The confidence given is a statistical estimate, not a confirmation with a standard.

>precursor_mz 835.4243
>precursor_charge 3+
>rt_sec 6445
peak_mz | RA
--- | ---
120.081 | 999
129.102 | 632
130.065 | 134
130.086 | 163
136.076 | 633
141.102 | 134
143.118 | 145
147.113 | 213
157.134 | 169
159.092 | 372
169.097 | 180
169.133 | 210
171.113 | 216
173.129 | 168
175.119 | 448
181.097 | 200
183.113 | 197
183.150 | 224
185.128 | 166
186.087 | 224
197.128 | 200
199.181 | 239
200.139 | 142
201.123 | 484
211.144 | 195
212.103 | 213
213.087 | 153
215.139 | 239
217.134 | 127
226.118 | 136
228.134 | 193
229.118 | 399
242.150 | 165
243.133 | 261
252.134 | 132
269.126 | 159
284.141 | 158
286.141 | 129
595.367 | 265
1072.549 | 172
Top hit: VEGQTVPTAFMATVAAYGDHVALR
Probability correct: 60%
Other contenders: something unlisted (40%)
Peak identities: 175.119: y1, 595.367: y5, 1072.549: y10, 229.118: b2, 286.141: b3, 201.123: a2, 242.150: internal VAA, 120.081: imm. F, 136.076: imm. Y

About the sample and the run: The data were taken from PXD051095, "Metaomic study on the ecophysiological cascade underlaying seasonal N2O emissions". Experimental condition: organism: wastewater treatment plant microbial community; extract: total protein, tryptic peptides. The protease here was trypsin. The instrument was Q Exactive Plus, and the fragmentation method was HCD.